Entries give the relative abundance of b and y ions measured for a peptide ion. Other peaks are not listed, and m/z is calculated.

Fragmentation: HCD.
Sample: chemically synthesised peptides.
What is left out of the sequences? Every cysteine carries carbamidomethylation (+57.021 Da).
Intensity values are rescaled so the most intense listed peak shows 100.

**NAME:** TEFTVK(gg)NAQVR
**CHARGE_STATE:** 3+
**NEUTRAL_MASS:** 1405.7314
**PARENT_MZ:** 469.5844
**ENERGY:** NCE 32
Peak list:
175.119 26 <y1>
231.098 73 <b2>
274.187 23 <y2>
378.166 10 <b3>
402.246 44 <y3>
415.236 29 <y6^2+>
464.770 23 <y7^2+>
473.283 55 <y4>
479.214 6 <b4>
515.294 9 <y8^2+>
578.282 2 <b5>
587.326 100 <y5>
588.828 6 <y9^2+>
829.464 42 <y6>
928.532 19 <y7>
1029.580 6 <y8>

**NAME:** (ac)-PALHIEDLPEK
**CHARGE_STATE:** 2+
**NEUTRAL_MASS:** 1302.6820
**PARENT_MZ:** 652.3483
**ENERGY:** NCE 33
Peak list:
147.113 39 <y1>
211.108 100 <b2>
276.155 13 <y2>
324.192 15 <b3>
373.208 99 <y3>
461.251 71 <b4>
486.292 49 <y4>
490.756 50 <y8^2+>
547.298 11 <y9^2+>
574.335 26 <b5>
601.319 11 <y5>
703.377 12 <b6>
730.362 28 <y6>
818.404 63 <b7>
843.446 44 <y7>
931.488 33 <b8>
980.505 46 <y8>
1093.589 5 <y9>
1157.584 4 <b10>
1164.626 11 <y10>

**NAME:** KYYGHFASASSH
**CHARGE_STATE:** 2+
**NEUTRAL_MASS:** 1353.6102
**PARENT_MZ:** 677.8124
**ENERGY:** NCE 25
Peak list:
156.077 100 <y1>
243.109 25 <y2>
292.166 20 <b2>
330.141 25 <y3>
422.191 11 <y8^2+>
450.702 8 <y9^2+>
455.229 17 <b3>
488.210 16 <y5>
532.233 44 <y10^2+>
559.247 25 <y6>
613.765 64 <y11^2+>
649.309 29 <b5>
706.315 33 <y7>
796.378 12 <b6>
843.374 17 <y8>
867.415 11 <b7>
900.396 27 <y9>
1025.484 15 <b9>
1063.459 39 <y10>
1112.516 16 <b10>
1199.548 39 <b11>
1226.522 16 <y11>

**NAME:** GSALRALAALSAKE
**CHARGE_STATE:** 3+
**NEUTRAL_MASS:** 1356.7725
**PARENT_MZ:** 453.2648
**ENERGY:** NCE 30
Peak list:
145.061 15 <b2>
148.060 21 <y1>
217.616 3 <y4^2+>
243.145 2 <b5^2+>
274.158 11 <y5^2+>
276.155 49 <y2>
278.664 2 <b6^2+>
335.206 4 <b7^2+>
347.193 24 <y3>
370.724 6 <b8^2+>
406.243 2 <b9^2+>
434.225 100 <y4>
485.283 15 <b5>
506.301 2 <b11^2+>
515.306 4 <y10^2+>
547.309 49 <y5>
556.320 30 <b6>
571.848 20 <y11^2+>
607.367 45 <y12^2+>
618.346 33 <y6>
669.404 25 <b7>
689.383 22 <y7>
740.441 49 <b8>
811.478 56 <b9>
924.562 2 <b10>

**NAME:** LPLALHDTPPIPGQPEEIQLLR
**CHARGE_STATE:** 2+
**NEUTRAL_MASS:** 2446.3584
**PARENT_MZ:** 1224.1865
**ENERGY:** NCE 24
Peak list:
175.119 21 <y1>
395.265 7 <b4>
508.349 13 <b5>
645.408 24 <b6>
760.435 31 <b7>
844.473 7 <y15^2+>
861.483 100 <b8>
958.536 8 <b9>
970.515 17 <y17^2+>
997.568 28 <y8>
1027.057 11 <y18^2+>
1062.576 14 <y19^2+>
1119.118 15 <y20^2+>
1168.672 53 <b11>
1279.700 76 <y11>
1450.805 7 <b14>
1586.890 98 <y14>
1687.938 22 <y15>
1802.965 17 <y16>
1940.024 6 <y17>

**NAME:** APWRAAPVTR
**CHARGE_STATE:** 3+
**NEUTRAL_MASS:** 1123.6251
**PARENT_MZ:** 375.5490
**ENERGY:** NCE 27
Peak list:
169.097 4 <b2>
175.119 7 <y1>
236.648 20 <y4^2+>
256.142 4 <b4^2+>
276.167 8 <y2>
291.661 20 <b5^2+>
327.180 5 <b6^2+>
375.235 14 <y3>
375.706 2 <b7^2+>
385.735 6 <y7^2+>
472.288 42 <y4>
478.775 100 <y8^2+>
511.278 3 <b4>
527.301 73 <y9^2+>
543.325 2 <y5>
582.315 11 <b5>
614.362 4 <y6>
653.352 6 <b6>

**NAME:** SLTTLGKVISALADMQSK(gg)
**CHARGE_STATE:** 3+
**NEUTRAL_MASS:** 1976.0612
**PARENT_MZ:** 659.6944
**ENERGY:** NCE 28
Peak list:
201.123 36 <b2>
261.156 35 <y1>
302.171 11 <b3>
348.188 71 <y2>
453.721 15 <y7^2+>
476.246 11 <y3>
489.240 8 <y8^2+>
500.806 8 <b10^2+>
536.324 11 <b11^2+>
592.866 6 <b12^2+>
607.287 18 <y4>
628.385 5 <b13^2+>
701.419 7 <b7>
722.314 49 <y5>
731.390 15 <y13^2+>
787.932 13 <y14^2+>
793.351 100 <y6>
800.488 40 <b8>
838.456 20 <y15^2+>
888.980 40 <y16^2+>
906.435 33 <y7>
913.572 18 <b9>
977.472 14 <y8>
1000.604 9 <b10>
1064.504 33 <y9>
1071.641 47 <b11>
1184.725 7 <b12>
1370.789 7 <b14>

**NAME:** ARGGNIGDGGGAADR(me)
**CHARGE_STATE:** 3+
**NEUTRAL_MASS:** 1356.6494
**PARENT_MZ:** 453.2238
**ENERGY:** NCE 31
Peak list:
189.135 27 <y1>
223.622 6 <y4^2+>
228.146 3 <b2>
228.619 2 <b5^2+>
252.132 4 <y5^2+>
280.643 3 <y6^2+>
285.167 5 <b3>
304.162 14 <y2>
309.154 2 <y7^2+>
313.672 2 <b7^2+>
342.188 3 <b4>
371.186 3 <b8^2+>
375.199 61 <y3>
399.696 2 <b9^2+>
446.236 25 <y4>
456.231 100 <b5>
503.257 49 <y5>
560.279 34 <y6>
569.315 19 <b6>
617.300 48 <y7>
626.337 21 <b7>
732.327 25 <y8>
741.364 26 <b8>
789.349 17 <y9>
798.385 6 <b9>
855.407 2 <b10>
912.428 5 <b11>